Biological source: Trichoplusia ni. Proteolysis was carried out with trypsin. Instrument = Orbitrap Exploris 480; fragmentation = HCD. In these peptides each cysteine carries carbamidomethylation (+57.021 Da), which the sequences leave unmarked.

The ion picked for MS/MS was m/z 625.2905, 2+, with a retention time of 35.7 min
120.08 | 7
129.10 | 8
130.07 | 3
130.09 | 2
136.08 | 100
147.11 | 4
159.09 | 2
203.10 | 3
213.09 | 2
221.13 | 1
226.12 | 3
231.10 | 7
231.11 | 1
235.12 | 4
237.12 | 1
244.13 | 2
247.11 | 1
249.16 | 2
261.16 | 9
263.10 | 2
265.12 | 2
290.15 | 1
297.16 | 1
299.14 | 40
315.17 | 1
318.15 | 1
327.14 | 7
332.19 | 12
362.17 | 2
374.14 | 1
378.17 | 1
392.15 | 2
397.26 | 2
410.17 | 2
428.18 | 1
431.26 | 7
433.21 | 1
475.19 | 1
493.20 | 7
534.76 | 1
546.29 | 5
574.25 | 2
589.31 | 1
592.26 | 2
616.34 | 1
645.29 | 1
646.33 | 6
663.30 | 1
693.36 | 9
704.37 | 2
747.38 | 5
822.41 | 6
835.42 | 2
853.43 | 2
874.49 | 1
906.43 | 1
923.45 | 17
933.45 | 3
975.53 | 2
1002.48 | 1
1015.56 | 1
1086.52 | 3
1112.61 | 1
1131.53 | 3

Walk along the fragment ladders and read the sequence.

Precursor at m/z 625.2905 and 2+, hence neutral mass 1248.566 Da.

For the y series, read from the C-terminus and start from water plus a proton (19.018):
y1 147.11: +128.09 = K
y2 261.16: +114.05 = N
y3 332.19: +71.03 = A
y4 431.26: +99.07 = V
y5 546.29: +115.03 = D
y6 693.36: +147.07 = F
y7 822.41: +129.05 = E
y8 923.45: +101.04 = T
y9 1086.52: +163.07 = Y
Whole peptide (MH+) minus the last y ion: 163.05 = Y

b series, read from the N-terminus, starting from a proton (1.007):
b2 327.14: +326.13 = possibly Y + Y
b3 428.18: +101.04 = T

The assignment is YYTEFDVANK, and calculation gives its mass as 1248.566 Da.

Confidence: high
Interpreted peaks: 120.08 is F immonium | 129.10 is y1-H2O | 130.09 is y1-NH3 | 136.08 is Y immonium | 147.11 is y1 | 203.10 is TE-CO internal | 213.09 is TE-H2O internal | 231.10 is TE internal | 237.12 is YT-CO internal | 244.13 is y2-NH3 | 247.11 is YT-H2O internal | 261.16 is y2 | 263.10 is FD internal | 265.12 is YT internal | 299.14 is a2 | 315.17 is y3-NH3 | 327.14 is b2 | 332.19 is y3 | 362.17 is FDV internal | 374.14 is EFD-H2O internal | 378.17 is TEF internal | 392.15 is EFD internal | 410.17 is b3-H2O | 428.18 is b3 | 431.26 is y4 | 433.21 is FDVA internal | 493.20 is TEFD internal | 534.76 is y9-H2O 2+ | 546.29 is y5 | 693.36 is y6 | 822.41 is y7 | 906.43 is y8-NH3 | 923.45 is y8 | 1086.52 is y9